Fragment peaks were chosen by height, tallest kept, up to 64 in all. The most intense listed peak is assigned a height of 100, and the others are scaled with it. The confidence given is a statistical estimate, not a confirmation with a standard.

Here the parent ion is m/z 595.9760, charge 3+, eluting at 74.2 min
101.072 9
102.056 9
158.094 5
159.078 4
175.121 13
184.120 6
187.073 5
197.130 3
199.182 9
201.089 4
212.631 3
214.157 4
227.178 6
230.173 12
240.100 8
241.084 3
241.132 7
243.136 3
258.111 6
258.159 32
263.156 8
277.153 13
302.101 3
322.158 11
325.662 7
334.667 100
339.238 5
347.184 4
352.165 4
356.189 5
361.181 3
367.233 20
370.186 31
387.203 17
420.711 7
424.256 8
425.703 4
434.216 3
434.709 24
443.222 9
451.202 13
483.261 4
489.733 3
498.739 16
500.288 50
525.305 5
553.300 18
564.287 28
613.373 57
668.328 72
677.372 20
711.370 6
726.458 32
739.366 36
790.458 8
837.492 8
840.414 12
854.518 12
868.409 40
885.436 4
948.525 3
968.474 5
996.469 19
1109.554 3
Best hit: [+229.1629]-HGEDAEQLILEM[+15.9949]R [0.99]
Modified residues: a TMT 6/10/11-plex tag on the N-terminus and oxidation on M12; Molecular formula: C72[13C]4H125N20[15N]O26S; Error: +7.4 ppm; Matched intensity: 92%; Backbone bonds with an ion: 12 of 12; Protein's organism: Desulfitobacterium hafniense
Fragment matches: 175.121 is y1, 322.158 is y2, 451.202 is y3, 564.287 is y4, 677.372 is y5, 790.458 is y6, 367.233 is b1, 184.120 is b1^2, 424.256 is b2, 212.631 is b2^2, 553.300 is b3, 277.153 is b3^2, 668.328 is b4, 334.667 is b4^2, 739.366 is b5, 370.186 is b5^2, 868.409 is b6, 434.709 is b6^2, 996.469 is b7, 498.739 is b7^2, 1109.554 is b8, 158.094 is y1-NH3, 258.159 is y2-CH4SO, 387.203 is y3-CH4SO, 500.288 is y4-CH4SO, 613.373 is y5-CH4SO, 726.458 is y6-CH4SO, 854.518 is y7-CH4SO, 325.662 is b4-H2O^2, 361.181 is b5-H2O^2, 425.703 is b6-H2O^2, 489.733 is b7-H2O^2, 339.238 is a1, 525.305 is a3, 711.370 is a5, 840.414 is a6, 968.474 is a7, 159.078 is int GE-CO, 187.073 is int GE, 199.182 is int LI-CO, 201.089 is int AE, 227.178 is int LI, 240.100 is int EQ-H2O, 243.136 is int LE, 258.111 is int EQ, 302.101 is int GED, 101.072 is imm. Q, 102.056 is imm. E, 230.173 is whole tag

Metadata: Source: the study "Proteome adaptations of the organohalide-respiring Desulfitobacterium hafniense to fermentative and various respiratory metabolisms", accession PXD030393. Origin (species): Desulfitobacterium hafniense DCB-2. Recorded for this sample: strain: DCB-2; material: cells; extract: OFF-Gel peptide fraction; fraction: 01. Digested with trypsin. MS2 spectra: HCD, acquired on Orbitrap Fusion Lumos.